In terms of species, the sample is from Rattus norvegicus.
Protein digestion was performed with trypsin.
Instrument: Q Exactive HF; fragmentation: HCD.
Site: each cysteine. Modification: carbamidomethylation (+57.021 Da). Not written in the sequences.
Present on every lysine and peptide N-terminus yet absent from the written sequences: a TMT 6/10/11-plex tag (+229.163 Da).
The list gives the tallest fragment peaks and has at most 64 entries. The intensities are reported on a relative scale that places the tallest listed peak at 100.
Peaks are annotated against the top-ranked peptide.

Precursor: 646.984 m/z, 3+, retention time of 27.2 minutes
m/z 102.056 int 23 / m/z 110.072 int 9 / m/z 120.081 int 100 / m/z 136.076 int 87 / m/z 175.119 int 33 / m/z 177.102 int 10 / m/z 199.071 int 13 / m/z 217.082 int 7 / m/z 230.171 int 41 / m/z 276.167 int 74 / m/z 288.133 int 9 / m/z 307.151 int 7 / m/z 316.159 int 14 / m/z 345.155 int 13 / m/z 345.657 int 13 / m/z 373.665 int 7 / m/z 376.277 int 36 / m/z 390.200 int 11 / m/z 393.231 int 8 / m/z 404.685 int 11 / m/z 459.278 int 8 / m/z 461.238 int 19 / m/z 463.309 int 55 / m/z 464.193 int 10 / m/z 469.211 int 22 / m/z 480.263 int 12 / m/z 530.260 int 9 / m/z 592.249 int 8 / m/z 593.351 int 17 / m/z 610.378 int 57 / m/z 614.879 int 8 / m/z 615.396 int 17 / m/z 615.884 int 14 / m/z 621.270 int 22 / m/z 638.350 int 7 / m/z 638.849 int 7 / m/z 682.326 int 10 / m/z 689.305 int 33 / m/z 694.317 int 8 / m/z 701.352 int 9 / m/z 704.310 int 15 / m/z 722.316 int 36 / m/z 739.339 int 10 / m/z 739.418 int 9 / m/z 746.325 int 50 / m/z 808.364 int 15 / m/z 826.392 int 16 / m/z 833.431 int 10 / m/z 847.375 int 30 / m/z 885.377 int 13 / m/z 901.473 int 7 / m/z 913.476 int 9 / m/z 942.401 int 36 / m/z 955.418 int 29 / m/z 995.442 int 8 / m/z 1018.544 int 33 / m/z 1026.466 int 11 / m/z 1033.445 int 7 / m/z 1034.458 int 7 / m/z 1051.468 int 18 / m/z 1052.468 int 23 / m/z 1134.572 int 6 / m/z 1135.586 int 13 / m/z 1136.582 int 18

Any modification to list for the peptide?
No.

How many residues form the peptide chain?
14 residues.

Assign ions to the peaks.
m/z 376.277: y1+
m/z 463.309: y2+
m/z 610.378: y3+
m/z 739.418: y4+
m/z 913.476: y6+
m/z 480.263: b2+
m/z 682.326: b4+
m/z 739.339: b5+
m/z 826.392: b6+
m/z 955.418: b7+
m/z 1026.466: b8+
m/z 593.351: y3-NH3+
m/z 808.364: b6-H2O+
m/z 102.056: Imm-E
m/z 120.081: Imm-F
m/z 136.076: Imm-Y
m/z 230.171: tag ion

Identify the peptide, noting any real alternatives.
SYSDGSEASSEFSK [confident]
Likely also present: CACTYGFTGPQCER, charge 3, m/z 645.95; its peaks: y1+ 175.119, b2+ 461.238, y3+ 464.193, y4+ 592.249, b3+ 621.270, y5+ 689.305, b4+ 722.316, y6+ 746.325, y7+ 847.375, b5+ 885.377, b6+ 942.401, y9+ 1051.468